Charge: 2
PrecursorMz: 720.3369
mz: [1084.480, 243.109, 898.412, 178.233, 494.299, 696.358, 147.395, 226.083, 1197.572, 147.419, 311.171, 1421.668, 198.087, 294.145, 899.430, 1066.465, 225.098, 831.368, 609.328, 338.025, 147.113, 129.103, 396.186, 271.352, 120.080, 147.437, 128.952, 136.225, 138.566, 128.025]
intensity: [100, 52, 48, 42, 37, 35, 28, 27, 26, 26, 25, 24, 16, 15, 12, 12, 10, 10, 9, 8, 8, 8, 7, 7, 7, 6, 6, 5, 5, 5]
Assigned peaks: 147.113: y1 +K, 494.299: y4 +SFL, 609.328: y5 +N[+0.9840], 696.358: y6 +S, 898.412: y8 +SD, 1084.480: y10 +GE, 1197.572: y11 +I, 243.109: b2 +QN, 129.103: y1-H2O, 1066.465: y10-H2O, 225.098: b2-H2O, 226.083: b2-NH3, 396.186: b4-NH3, 120.080: immonium F
Plausible peptides:
1. QNIGESDSN[+0.9840]SFLK 0.99
PTMs: deamidation on N9 | Cleavages seen: 7 of 12 | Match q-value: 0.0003 | From protein: Uncharacterized protein LOC113494928 isoform X1 (LOC113494928, A0A7E5VLU0) | Organism: Trichoplusia ni | Observed mass: 1438.659 Da | Residues whose order the peaks leave open: Q1-N2, G4-E5, S6-D7, S10-L12

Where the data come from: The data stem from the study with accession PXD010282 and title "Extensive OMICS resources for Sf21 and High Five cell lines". The study covers Spodoptera frugiperda and Trichoplusia ni. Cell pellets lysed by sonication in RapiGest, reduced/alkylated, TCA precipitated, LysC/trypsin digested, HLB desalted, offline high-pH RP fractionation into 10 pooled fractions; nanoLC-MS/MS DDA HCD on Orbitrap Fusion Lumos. Recorded for this sample: strain: High Five; material: cells; extract: tryptic peptides, high pH reversed-phase prefractionated; method: MaxQuant Andromeda peak list, HCD FTMS. Digestion enzyme: trypsin. Where isotope peaks gave a fragment's charge, it was converted to its singly charged m/z.